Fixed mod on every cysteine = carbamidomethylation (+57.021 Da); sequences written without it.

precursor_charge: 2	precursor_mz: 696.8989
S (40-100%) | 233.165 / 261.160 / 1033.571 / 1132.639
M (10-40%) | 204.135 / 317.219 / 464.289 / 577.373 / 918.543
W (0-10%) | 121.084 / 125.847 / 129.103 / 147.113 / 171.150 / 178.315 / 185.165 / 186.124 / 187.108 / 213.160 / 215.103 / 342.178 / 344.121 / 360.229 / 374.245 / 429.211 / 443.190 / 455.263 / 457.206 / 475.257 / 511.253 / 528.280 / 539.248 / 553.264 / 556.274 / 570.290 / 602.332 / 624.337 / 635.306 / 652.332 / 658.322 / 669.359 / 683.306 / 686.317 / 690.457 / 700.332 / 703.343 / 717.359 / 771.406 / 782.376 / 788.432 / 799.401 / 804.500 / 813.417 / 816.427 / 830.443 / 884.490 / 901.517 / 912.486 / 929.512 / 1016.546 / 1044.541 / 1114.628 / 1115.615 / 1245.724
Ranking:
1. FIVDNNILFLGK | confident
PTMs: none
Formula: C67H105N15O17
Calculated mass: 1391.7813 Da
Precursor mass error: +1.4 ppm
Matched intensity: 88%
Backbone bonds with an ion: 11 of 11
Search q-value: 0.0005
From protein: Plasma serine protease inhibitor (SERPINA5, P05154)
Protein positions: 391-402
Precursor neutral mass: 1391.783 Da
Order not shown by the fragments: none
Annotation: y1 at 147.113, y2 at 204.135, y3 at 317.219, y4 at 464.289, y5 at 577.373, y6 at 690.457, y7 at 804.500, y8 at 918.543, y9 at 1033.571, y10 at 1132.639, y11 at 1245.724, b2 at 261.160, b3 at 360.229, b4 at 475.257, b6 at 703.343, b7 at 816.427, b8 at 929.512, y1-18 at 129.103, y2-18 at 186.124, y2-17 at 187.108, y8-17 at 901.517, y9-17 at 1016.546, y10-18 at 1114.628, y10-17 at 1115.615, b6-17 at 686.317, b7-17 at 799.401, b8-17 at 912.486, a2 at 233.165, a7 at 788.432, internal IV-28 at 185.165, internal IV at 213.160, internal VD at 215.103, internal NNI at 342.178, internal DNN at 344.121, internal ILF at 374.245, internal VDNN at 443.190, internal NNIL at 455.263, internal DNNI at 457.206

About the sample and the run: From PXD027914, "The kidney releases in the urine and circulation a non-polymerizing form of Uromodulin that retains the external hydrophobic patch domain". organism=Homo sapiens. Recorded for this sample: method: Orbitrap Fusion Lumos, trypsin digest, EThcD. Digestion enzyme: trypsin. The experiment used HCD for fragmentation.